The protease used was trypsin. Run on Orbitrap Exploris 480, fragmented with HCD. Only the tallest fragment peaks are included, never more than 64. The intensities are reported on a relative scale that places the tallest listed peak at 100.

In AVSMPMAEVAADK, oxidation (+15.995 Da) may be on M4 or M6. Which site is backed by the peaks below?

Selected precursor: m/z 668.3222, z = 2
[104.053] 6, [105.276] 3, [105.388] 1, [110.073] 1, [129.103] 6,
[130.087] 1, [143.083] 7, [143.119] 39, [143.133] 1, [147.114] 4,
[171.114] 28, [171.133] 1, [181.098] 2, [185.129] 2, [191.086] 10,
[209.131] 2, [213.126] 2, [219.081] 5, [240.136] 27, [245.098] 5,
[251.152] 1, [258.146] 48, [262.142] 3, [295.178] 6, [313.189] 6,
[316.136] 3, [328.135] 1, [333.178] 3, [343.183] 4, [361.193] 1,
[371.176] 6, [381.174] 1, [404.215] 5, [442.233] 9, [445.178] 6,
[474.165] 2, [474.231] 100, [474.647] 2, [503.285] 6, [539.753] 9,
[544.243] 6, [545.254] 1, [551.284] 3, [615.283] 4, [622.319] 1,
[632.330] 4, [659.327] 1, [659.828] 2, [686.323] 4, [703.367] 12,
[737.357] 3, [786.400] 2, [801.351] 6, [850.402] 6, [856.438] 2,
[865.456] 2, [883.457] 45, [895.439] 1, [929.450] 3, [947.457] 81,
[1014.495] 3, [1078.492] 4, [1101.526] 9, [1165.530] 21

The modification is assigned to M6: AVSMPM(+15.99)AEVAADK. What is seen for y9^2 at 474.231, y8 at 850.402 and y9 at 947.457 fits M6 and does not fit M4.

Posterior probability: 0.99
Ion assignments:
| m/z | ion |
|---|---|
| 104.053 | M immonium |
| 129.103 | y1-H2O |
| 130.087 | y1-NH3 |
| 143.083 | int. AA |
| 143.119 | a2 |
| 147.114 | y1 |
| 171.114 | b2 |
| 191.086 | int. SM-CO |
| 219.081 | int. SM |
| 240.136 | b3-H2O |
| 245.098 | int. PM(+15.99) |
| 258.146 | b3 |
| 262.142 | y2 |
| 316.136 | int. SMP |
| 333.178 | y3 |
| 343.183 | y7-H2O^2 |
| 371.176 | b4-H2O |
| 404.215 | y4 |
| 442.233 | y9-CH4SO^2 |
| 445.178 | int. PM(+15.99)AE |
| 474.231 | y9^2 |
| 503.285 | y5 |
| 539.753 | y10^2 |
| 544.243 | int. PM(+15.99)AEV |
| 615.283 | int. PM(+15.99)AEVA |
| 632.330 | y6 |
| 703.367 | y7 |
| 786.400 | y8-CH4SO |
| 850.402 | y8 |
| 883.457 | y9-CH4SO |
| 929.450 | y9-H2O |
| 947.457 | y9 |
| 1014.495 | y10-CH4SO |
| 1078.492 | y10 |
| 1101.526 | y11-CH4SO |
| 1165.530 | y11 |